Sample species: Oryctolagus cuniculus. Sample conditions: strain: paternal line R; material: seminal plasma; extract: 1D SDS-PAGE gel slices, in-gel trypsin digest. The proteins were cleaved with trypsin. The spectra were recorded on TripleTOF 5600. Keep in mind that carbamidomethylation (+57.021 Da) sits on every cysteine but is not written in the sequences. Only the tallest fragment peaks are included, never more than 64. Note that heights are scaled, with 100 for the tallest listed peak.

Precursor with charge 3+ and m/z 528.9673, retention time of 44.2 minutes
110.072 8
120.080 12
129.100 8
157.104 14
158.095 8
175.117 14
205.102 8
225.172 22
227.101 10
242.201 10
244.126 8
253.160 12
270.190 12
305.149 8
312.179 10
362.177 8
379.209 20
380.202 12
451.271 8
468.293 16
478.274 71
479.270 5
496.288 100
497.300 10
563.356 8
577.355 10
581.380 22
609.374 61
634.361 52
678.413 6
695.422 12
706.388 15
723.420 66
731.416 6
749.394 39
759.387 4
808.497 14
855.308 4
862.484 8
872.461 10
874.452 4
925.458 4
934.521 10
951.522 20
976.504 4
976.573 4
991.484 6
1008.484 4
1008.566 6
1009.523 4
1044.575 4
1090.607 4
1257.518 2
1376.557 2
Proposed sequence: RLPEINLDGVVGFR [very high]
PTMs: none; Molecular formula: C71H117N21O20; Precursor error: +1.1 ppm; Share of listed intensity explained: 73%; Cleavages seen: 10 of 13; Species: Oryctolagus cuniculus; Neutral mass: 1583.880 Da; Order not shown by the fragments: R1-L2, P3-E4, G12-F13
Peak annotations:
120.080,imm F
158.095,y(1)-NH3
175.117,y(1)
227.101,internal PE
242.201,a(2)
270.190,b(2)
362.177,y(3)-NH3
379.209,y(3)
468.293,a(4)
478.274,y(4)
479.270,b(4)-NH3
496.288,b(4)
577.355,y(5)
581.380,a(5)
609.374,b(5)
634.361,y(6)
695.422,a(6)
706.388,b(6)-NH3
723.420,b(6)
749.394,y(7)
862.484,y(8)
951.522,b(8)
976.504,y(9)
1008.566,b(9)
1090.607,b(10)-NH3